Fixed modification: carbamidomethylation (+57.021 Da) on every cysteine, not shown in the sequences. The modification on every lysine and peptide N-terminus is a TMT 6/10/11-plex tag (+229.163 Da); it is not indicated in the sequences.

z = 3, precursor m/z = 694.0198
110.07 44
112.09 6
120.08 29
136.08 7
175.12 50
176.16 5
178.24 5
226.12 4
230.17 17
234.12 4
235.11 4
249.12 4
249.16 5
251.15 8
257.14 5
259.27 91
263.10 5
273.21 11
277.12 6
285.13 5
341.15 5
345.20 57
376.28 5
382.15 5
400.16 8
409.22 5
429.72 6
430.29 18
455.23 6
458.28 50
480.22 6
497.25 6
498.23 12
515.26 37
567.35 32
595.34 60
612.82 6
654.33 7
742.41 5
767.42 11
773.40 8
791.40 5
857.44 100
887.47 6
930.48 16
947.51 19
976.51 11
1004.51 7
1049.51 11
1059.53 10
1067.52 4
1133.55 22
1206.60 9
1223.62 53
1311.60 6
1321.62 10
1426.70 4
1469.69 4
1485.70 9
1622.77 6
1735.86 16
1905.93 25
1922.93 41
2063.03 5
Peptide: DIHFDFEYLRPQDR, confident, 99%
Modified residues: only the fixed ones
Chemical formula: C92[13C]4H139N24[15N]O27
Theoretical neutral mass: 2079.0377 Da
Precursor error: -0.1 ppm
Explained intensity: 76%
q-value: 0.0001
Neutral mass: 2079.038 Da
Residues the ladder does not order: Y8-R10, P11-D13
What each peak is: {"immonium H": 110.07, "immonium R-NH3": 112.09, "immonium F": 120.08, "immonium Y": 136.08, "y1": 175.12, "internal-PQ": 226.12, "tag ion": 230.17, "internal-FD-CO": 235.11, "internal-FE-CO": 249.12, "internal-IH": 251.15, "internal-HF-CO": 257.14, "internal-FD": 263.10, "internal-FE": 277.12, "internal-HF": 285.13, "internal-PQD": 341.15, "b1": 345.20, "internal-HFD": 400.16, "a2": 430.29, "b2": 458.28, "y4-H2O": 497.25, "y4-NH3": 498.23, "y4": 515.26, "a3": 567.35, "b3": 595.34, "y5-NH3": 654.33, "b4": 742.41, "y6-NH3": 767.42, "b5": 857.44, "y7-NH3": 930.48, "y7": 947.51, "a6": 976.51, "b6": 1004.51, "y8-NH3": 1059.53, "b7": 1133.55, "y9-NH3": 1206.60, "y9": 1223.62, "y10-NH3": 1321.62, "y11": 1485.70, "y12": 1622.77, "y13": 1735.86, "b13": 1905.93}

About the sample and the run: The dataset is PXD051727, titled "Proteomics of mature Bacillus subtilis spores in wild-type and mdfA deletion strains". This one is from Bacillus subtilis PY79. Experimental condition: strain: PY79; material: mature spores; extract: high pH reversed-phase peptide fraction; fraction: 4. The proteins were cleaved with trypsin. Instrument = Orbitrap Fusion.